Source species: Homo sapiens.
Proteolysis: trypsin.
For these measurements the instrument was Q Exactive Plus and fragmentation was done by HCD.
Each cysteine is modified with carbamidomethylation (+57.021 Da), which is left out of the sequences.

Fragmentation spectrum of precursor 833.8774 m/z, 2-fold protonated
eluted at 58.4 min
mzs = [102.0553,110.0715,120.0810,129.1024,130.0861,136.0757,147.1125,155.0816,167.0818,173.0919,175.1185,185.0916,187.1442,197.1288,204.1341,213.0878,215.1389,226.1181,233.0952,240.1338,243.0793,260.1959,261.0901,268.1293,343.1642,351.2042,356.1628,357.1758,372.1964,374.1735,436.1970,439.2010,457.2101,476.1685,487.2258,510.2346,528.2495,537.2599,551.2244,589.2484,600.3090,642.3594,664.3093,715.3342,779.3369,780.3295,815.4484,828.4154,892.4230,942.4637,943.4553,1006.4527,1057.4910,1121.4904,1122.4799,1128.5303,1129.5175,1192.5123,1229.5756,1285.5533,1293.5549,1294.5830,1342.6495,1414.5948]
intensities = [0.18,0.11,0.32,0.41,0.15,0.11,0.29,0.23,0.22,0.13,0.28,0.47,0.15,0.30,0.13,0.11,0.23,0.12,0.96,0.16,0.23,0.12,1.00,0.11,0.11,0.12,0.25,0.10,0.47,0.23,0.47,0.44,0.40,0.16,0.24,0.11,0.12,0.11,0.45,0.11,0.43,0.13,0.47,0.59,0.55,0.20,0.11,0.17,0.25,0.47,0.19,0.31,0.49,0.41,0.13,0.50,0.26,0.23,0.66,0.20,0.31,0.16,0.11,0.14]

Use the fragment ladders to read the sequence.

Precursor (2+) at m/z 833.8774: neutral mass 1665.740 Da.

y ions: C-terminus first, starting mass water plus a proton (19.018):
y1 175.1185: +156.1007 = R
y3 436.1970: +261.0785 = a gap, perhaps C(+57.02) + T, or M(+15.99) + N
y4 551.2244: +115.0274 = D
y5 664.3093: +113.0849 = L/I
y6 779.3369: +115.0276 = D
y7 892.4230: +113.0861 = L/I
y8 1006.4527: +114.0297 = N
y9 1121.4904: +115.0377 = D
y10 1192.5123: +71.0219 = A
y11 1293.5549: +101.0426 = T
Subtract the last y ion from the whole peptide (MH+): 373.19 = unidentified residues

From the N-terminus, the b series, with one proton (1.007) as its origin:
b2 261.0901: +260.0828 = a gap, perhaps E + M
b3 374.1735: +113.0834 = L/I

Result: <260.0828>LTADNLDLD<261.0785>R, incomplete where a mass is shown. L = Leu or Ile.

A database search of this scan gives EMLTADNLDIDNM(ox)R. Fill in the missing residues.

- EM: calculated 260.083, observed 260.0828
- NM(ox): calculated 261.078, observed 261.0785
The whole peptide comes to 1665.734 Da, against 1665.740 measured.

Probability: 99%
Annotation: 102.0553 a1; 175.1185 y1; 233.0952 a2; 243.0793 b2-H2O; 261.0901 b2; 356.1628 b3-H2O; 372.1964 y3-CH4SO; 374.1735 b3; 436.1970 y3; 457.2101 b4-H2O; 487.2258 y4-CH4SO; 528.2495 b5-H2O; 551.2244 y4; 600.3090 y5-CH4SO; 664.3093 y5; 715.3342 y6-CH4SO; 779.3369 y6; 828.4154 y7-CH4SO; 892.4230 y7; 942.4637 y8-CH4SO; 1006.4527 y8; 1057.4910 y9-CH4SO; 1121.4904 y9; 1128.5303 y10-CH4SO; 1192.5123 y10; 1229.5756 y11-CH4SO; 1293.5549 y11